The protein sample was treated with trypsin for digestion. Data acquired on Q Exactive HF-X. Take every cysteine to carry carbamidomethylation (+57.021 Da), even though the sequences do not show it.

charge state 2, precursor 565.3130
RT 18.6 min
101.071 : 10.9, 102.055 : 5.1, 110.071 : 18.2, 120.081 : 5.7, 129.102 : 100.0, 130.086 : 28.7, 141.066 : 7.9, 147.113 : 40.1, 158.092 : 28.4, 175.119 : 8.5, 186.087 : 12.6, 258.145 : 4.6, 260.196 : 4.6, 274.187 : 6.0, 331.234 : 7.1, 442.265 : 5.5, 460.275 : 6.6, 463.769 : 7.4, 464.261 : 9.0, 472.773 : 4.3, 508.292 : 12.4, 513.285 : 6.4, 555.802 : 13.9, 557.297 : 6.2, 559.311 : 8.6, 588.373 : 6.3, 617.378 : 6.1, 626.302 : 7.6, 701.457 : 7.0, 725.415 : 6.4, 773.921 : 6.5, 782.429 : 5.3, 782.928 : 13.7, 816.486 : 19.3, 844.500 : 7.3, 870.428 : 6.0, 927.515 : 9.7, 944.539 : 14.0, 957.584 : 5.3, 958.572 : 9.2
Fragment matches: immonium Q = 101.071; immonium E = 102.055; y1-H2O = 129.102; y1-NH3 = 130.086; y1 = 147.113; a2 = 158.092; b2 = 186.087; internal-KE = 258.145; y2 = 260.196; y3 = 331.234; y4-H2O = 442.265; y4 = 460.275; y8-H2O 2+ = 463.769; y8-NH3 2+ = 464.261; y8 2+ = 472.773; y9 2+ = 508.292; y5 = 588.373; y6 = 701.457; y7 = 816.486; b8 = 870.428; y8-NH3 = 927.515; y8 = 944.539
Peptide: NAQDLKEAIK
Match probability: 99%
Modifications: none | Calculated monoisotopic mass: 1128.6139 Da | Backbone bonds with an ion: 9 of 9 | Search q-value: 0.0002 | Precursor neutral mass: 1128.611 Da | Residues whose order the peaks leave open: none